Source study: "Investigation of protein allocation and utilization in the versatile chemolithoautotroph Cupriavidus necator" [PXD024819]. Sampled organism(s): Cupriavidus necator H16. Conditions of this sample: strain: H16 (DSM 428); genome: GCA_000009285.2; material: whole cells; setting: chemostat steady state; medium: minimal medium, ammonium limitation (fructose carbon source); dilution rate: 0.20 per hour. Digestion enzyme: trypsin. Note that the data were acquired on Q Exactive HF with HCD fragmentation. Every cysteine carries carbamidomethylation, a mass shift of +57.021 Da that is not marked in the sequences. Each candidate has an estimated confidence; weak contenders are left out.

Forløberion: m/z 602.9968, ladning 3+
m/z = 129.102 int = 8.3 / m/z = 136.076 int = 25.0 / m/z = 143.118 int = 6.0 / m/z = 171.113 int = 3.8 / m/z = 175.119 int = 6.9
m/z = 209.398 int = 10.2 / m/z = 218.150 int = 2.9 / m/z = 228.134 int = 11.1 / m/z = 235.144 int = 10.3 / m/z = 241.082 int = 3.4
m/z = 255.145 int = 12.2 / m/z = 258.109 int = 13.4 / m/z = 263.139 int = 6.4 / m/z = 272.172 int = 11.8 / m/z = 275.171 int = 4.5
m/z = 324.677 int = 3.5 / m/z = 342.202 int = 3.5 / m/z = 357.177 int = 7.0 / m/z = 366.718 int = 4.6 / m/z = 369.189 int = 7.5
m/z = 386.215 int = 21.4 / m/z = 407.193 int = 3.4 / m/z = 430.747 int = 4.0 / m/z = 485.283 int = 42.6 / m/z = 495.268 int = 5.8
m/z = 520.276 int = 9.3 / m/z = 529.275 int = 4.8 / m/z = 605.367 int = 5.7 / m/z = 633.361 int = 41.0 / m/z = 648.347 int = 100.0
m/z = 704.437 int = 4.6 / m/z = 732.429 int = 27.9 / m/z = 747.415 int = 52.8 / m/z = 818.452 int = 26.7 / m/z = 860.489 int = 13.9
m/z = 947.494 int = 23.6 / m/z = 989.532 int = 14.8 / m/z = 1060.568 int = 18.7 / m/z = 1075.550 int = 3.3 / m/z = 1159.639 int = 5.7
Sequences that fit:
1) KYDLIVQEAVYVNPR, 99%
Calculated mass: 1805.9676 Da | Precursor mass error: +0.5 ppm | Bond coverage: 12 of 14 | Protein match: Hypothetical outer membrane protein (H16_A2046, Q0KA25) | Location: 145-159 | Measured neutral mass: 1805.969 Da
Peak labels:
648.35 y(5)
747.42 y(6)
485.28 y(4)
633.36 b(5)
732.43 b(6)
818.45 y(7)
136.08 Y immonium
947.49 y(8)
386.22 y(3)
1060.57 b(9)
989.53 b(8)
860.49 b(7)
258.11 internal QE
255.15 y(2)-NH3
272.17 y(2)
228.13 internal VQ
235.14 internal VY-CO
520.28 b(4)
369.19 y(3)-NH3
357.18 internal VQE
175.12 y(1)
263.14 internal VY
143.12 internal AV-CO
495.27 b(8)++
1159.64 b(10)
605.37 a(5)
529.28 y(9)-H2O++
366.72 b(6)++
704.44 a(6)
430.75 b(7)++
171.11 internal AV
324.68 y(5)++
342.20 internal DLI
407.19 b(3)
1075.55 y(9)